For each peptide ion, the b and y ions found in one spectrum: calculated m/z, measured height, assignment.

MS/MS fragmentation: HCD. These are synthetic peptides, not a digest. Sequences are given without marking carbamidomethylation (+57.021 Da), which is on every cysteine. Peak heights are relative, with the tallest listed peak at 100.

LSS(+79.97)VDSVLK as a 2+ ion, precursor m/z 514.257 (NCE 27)
147.11: 48 y1
201.12: 79 b2
260.20: 25 y2
368.12: 9 b3
446.30: 22 y4
457.72: 25 y8^2+
561.32: 78 y5
582.22: 8 b5
660.39: 33 y6
827.39: 93 y7
914.42: 100 y8

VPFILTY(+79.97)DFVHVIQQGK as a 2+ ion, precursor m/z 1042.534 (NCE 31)
147.11: 12 y1
197.13: 30 b2
332.19: 24 y3
344.20: 91 b3
457.28: 78 b4
460.25: 30 y4
573.34: 66 y5
706.84: 15 b11^2+
809.46: 74 y7
814.40: 57 y13^2+
870.94: 20 y14^2+
908.53: 26 y8
993.00: 100 y16^2+
1413.66: 24 y11
1511.73: 24 b12
1514.70: 69 y12
1627.79: 46 y13

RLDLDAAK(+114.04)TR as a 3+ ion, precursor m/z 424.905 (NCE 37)
175.12: 18 y1
270.19: 6 b2
276.17: 36 y2
295.17: 2 y4^2+
385.22: 96 b3
498.30: 33 b4
518.30: 44 y3
589.34: 43 y4
613.33: 100 b5
660.38: 22 y5
684.37: 17 b6
755.40: 5 b7
775.41: 9 y6